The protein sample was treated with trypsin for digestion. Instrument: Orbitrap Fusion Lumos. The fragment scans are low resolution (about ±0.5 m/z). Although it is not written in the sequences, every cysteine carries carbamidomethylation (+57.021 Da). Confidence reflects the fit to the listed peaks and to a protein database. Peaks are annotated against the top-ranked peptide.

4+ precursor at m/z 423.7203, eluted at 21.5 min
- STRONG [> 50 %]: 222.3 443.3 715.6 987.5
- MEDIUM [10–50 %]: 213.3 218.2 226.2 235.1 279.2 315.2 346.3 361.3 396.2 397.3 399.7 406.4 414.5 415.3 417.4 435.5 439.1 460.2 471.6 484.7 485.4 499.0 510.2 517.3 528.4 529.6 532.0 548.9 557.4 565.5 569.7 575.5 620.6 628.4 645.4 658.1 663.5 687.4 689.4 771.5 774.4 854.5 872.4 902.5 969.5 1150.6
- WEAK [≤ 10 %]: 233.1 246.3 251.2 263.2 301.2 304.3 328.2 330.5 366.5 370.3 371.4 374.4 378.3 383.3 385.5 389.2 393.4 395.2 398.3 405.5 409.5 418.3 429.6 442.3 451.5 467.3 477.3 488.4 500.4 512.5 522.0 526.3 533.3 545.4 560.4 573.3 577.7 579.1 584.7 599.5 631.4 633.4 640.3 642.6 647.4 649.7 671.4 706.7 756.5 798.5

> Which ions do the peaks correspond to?
218.2 = y2; 222.3 = y4^2+; 235.1 = a2; 263.2 = b2; 328.2 = y3-H2O; 346.3 = y3; 378.3 = b3; 443.3 = y4; 460.2 = b8^2+; 517.3 = b9^2+; 565.5 = y10^2+; 658.1 = y12^2+; 715.6 = y13^2+; 774.4 = y7; 902.5 = y8

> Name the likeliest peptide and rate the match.
VYDGQNIKDTDPKAK (99%)

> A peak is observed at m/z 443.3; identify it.
The signal at m/z 443.3 is annotated y4: the last 4 residues (PKAK), charge 1+.